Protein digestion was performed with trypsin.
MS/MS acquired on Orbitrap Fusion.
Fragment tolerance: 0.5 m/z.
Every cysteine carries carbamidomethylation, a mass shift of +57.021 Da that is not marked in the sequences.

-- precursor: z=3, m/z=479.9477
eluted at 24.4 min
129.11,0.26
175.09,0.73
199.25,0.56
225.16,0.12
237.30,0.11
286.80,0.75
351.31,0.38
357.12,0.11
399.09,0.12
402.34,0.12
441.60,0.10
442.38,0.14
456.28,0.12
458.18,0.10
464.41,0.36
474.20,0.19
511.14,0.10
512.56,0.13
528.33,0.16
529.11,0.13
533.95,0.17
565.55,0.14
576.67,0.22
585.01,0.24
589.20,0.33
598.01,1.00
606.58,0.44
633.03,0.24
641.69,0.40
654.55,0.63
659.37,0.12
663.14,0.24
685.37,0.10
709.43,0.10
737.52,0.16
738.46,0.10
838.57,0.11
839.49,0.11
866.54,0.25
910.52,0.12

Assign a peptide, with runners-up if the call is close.
LLQRPEEVAARR (prob. 99%)

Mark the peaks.
* 286.80 = y5++
* 175.09 = y1
* 199.25 = a2
* 606.58 = y10++
* 351.31 = y6++
* 464.41 = y8++
* 866.54 = b7
* 663.14 = y11++
* 737.52 = b6
* 442.38 = y11+++
* 402.34 = y3
* 237.30 = y4++

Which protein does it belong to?
Small ribosomal subunit protein uS5 (rpsE, A0QSG6), residues 171 to 182.

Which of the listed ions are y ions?
y1, y3, y4, y5, y6, y8, y10 and y11.

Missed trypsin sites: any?
1 missed: after R11.

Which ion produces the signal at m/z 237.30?
The ion y4++ gives the peak at m/z 237.30; it corresponds to the last 4 residues (AARR), charge 2+.